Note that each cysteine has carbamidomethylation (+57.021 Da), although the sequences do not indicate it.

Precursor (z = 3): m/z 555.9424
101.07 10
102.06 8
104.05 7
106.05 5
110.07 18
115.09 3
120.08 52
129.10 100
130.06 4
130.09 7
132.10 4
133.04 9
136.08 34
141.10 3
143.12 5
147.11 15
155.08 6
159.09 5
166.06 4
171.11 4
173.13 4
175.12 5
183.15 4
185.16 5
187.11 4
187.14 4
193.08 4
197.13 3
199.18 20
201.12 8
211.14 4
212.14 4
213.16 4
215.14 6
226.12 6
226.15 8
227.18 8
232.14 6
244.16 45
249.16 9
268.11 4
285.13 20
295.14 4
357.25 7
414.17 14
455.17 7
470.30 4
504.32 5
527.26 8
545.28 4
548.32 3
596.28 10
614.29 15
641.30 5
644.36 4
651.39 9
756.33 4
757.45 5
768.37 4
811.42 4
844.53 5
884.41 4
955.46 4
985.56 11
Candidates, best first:
1. FHELSPGSCFFLPK	99%
Formula: C79H112N18O20S; Monoisotopic mass: 1664.8021 Da; Precursor mass error: +2.0 ppm; Explained intensity: 59%; Protein's organism: Homo sapiens; Residues whose order the peaks leave open: F1-H2
Peaks accounted for:
ion	m/z
y1	147.11
y2	244.16
y3	357.25
y4	504.32
y5	651.39
y6	811.42
y8	955.46
b2	285.13
b3	414.17
b4	527.26
b5	614.29
b7	768.37
y1-H2O	129.10
y1-NH3	130.09
y2-H2O	226.15
b5-H2O	596.28
internal CFF	455.17
Imm-E	102.06
Imm-H	110.07
Imm-F	120.08
Imm-C(cam)	133.04

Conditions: Organism of origin: Homo sapiens. Sample conditions: material: ejaculated spermatozoa. Acquired with HCD fragmentation.